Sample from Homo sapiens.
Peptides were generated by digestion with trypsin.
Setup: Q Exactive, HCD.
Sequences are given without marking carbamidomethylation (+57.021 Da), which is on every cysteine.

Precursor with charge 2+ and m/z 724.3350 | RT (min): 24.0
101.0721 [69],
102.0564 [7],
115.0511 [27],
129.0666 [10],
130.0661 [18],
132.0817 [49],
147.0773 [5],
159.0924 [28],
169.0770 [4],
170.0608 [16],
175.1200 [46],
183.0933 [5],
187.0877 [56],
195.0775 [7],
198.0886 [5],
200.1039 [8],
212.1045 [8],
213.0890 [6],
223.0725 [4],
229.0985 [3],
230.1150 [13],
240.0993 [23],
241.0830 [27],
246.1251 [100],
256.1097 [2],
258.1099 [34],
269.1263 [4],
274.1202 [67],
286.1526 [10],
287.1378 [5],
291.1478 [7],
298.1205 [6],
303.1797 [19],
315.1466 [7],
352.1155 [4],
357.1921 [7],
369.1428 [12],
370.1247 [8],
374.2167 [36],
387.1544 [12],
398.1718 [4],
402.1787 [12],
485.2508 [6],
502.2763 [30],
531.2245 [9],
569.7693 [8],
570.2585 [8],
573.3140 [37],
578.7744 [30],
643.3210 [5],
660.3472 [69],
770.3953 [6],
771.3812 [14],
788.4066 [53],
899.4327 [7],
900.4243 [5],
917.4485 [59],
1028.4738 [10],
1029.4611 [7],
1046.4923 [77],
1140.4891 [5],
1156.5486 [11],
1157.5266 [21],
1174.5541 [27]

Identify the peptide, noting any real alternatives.
SWQEEQSAQAQR [0.99]

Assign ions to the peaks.
a2 at 246.1251, y9 at 1046.4923, y6 at 660.3472, Q immonium at 101.0721, b2 at 274.1202, y8 at 917.4485, y7 at 788.4066, y1 at 175.1200, y5 at 573.3140, y3 at 374.2167, internal QE at 258.1099, y10-H2O++ at 578.7744, y4 at 502.2763, W immonium at 159.0924, y10 at 1174.5541, internal QE-H2O at 240.0993, y10-NH3 at 1157.5266, y2 at 303.1797, y7-NH3 at 771.3812, internal QE-CO at 230.1150, b3 at 402.1787, internal QEE at 387.1544, internal QEE-H2O at 369.1428, y10-H2O at 1156.5486, y9-H2O at 1028.4738, y2-NH3 at 286.1526, b4 at 531.2245, internal AQ at 200.1039, y3-NH3 at 357.1921, E immonium at 102.0564, y8-H2O at 899.4327, internal WQ at 315.1466, y9-NH3 at 1029.4611, y4-NH3 at 485.2508, y7-H2O at 770.3953, internal QSA at 287.1378, y8-NH3 at 900.4243, y6-NH3 at 643.3210, internal QSA-H2O at 269.1263, b2-H2O at 256.1097

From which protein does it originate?
Calcium-binding and coiled-coil domain-containing protein 1 (CALCOCO1, Q9P1Z2), residues 305 to 316.

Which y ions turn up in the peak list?
y1, y2, y3, y4, y5, y6, y7, y8, y9 and y10.

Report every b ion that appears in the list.
b2, b3 and b4.